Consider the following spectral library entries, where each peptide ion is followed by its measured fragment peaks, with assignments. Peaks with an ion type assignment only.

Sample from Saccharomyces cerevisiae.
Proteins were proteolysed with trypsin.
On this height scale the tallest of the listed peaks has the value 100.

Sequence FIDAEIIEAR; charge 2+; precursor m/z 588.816
peak 229.120 2 "int(ID)"
peak 233.164 23 "a_2"
peak 246.155 5 "y_2"
peak 261.158 8 "b_2"
peak 316.114 2 "int(DAE)"
peak 358.179 1 "b_3-H2O"
peak 376.186 23 "b_3"
peak 401.230 1 "y_7(2+)"
peak 429.196 4 "int(IDAE)"
peak 447.223 5 "b_4"
peak 471.257 1 "y_4-NH3"
peak 488.282 22 "y_4"
peak 515.278 2 "y_9(2+)"
peak 548.272 2 "a_5"
peak 576.263 8 "b_5"
peak 601.365 36 "y_5"
peak 689.355 2 "b_6"
peak 712.392 4 "y_6-H2O"
peak 730.408 36 "y_6"
peak 801.444 32 "y_7"
peak 898.462 6 "y_8-H2O"
peak 916.470 100 "y_8"
peak 1029.557 9 "y_9"
Chance of being right: 0.99

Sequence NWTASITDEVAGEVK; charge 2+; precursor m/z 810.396
peak 229.156 6 "y_2-NH3"
peak 273.134 52 "a_2"
peak 284.103 6 "b_2-NH3"
peak 301.130 76 "b_2"
peak 402.176 31 "b_3"
peak 432.246 16 "y_4"
peak 455.205 35 "b_4-H2O"
peak 456.186 13 "b_4-NH3"
peak 473.212 6 "b_4"
peak 503.280 20 "y_5"
peak 532.250 9 "a_5"
peak 542.235 10 "b_5-H2O"
peak 543.221 9 "b_5-NH3"
peak 560.242 18 "b_5"
peak 602.348 8 "y_6"
peak 651.330 6 "y_13-H2O(2+)"
peak 655.315 29 "b_6-H2O"
peak 846.418 24 "y_8"
peak 947.470 57 "y_9"
peak 1147.577 12 "y_11"
peak 1218.617 15 "y_12"
peak 1319.674 8 "y_13"
peak 1505.748 9 "y_14"
peak 1619.790 100 "precursor"
Chance of being right: 0.99

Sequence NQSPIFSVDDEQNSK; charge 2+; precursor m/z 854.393
peak 226.080 3 "b_2-NH3"
peak 243.108 4 "b_2"
peak 302.145 2 "a_3"
peak 312.131 1 "b_3-H2O"
peak 330.143 4 "b_3"
peak 348.185 3 "y_3"
peak 358.212 1 "int(PIF)"
peak 523.250 3 "b_5-NH3"
peak 540.274 2 "b_5"
peak 670.324 3 "b_6-NH3"
peak 687.344 6 "b_6"
peak 689.828 5 "y_12(2+)"
peak 690.329 5 "y_12(2+) isotope"
peak 724.339 1 "y_13-H2O(2+)"
peak 835.341 7 "y_7"
peak 934.407 5 "y_8"
peak 1021.453 1 "y_9"
peak 1168.506 2 "y_10"
peak 1169.515 3 "y_10 isotope"
peak 1378.651 4 "y_12"
peak 1465.676 8 "y_13"
peak 1707.778 100 "precursor"
Chance of being right: 0.99

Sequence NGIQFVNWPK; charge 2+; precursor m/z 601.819
peak 244.166 6 "y_2"
peak 268.125 7 "b_3-NH3"
peak 285.151 52 "b_3"
peak 413.216 10 "b_4"
peak 430.250 4 "y_3"
peak 543.251 9 "b_5-NH3"
peak 544.282 56 "y_4"
peak 643.354 55 "y_5"
peak 659.347 7 "b_6"
peak 773.389 5 "b_7"
peak 790.421 100 "y_6"
peak 901.451 22 "y_7-NH3"
peak 918.481 97 "y_7"
peak 1202.627 53 "precursor"
Chance of being right: 0.99